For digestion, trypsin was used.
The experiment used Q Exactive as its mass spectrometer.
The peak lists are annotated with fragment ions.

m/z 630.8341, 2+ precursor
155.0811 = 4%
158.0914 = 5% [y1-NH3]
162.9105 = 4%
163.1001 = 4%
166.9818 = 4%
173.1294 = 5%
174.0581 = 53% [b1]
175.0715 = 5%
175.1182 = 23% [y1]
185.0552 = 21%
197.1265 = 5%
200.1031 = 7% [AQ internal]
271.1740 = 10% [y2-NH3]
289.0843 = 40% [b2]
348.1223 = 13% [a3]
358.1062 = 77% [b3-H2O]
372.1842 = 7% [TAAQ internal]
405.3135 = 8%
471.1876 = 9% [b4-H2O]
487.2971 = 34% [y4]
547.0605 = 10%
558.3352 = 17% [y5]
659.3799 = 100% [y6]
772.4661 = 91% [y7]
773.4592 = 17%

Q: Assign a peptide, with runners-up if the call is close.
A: (ac)-MDSLLTAAQIR
ID confidence: 0.99

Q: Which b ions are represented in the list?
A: b1 and b2.

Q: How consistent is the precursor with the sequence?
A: Computed m/z 630.8345, giving -0.6 ppm error.

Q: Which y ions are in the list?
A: y1, y4, y5, y6 and y7.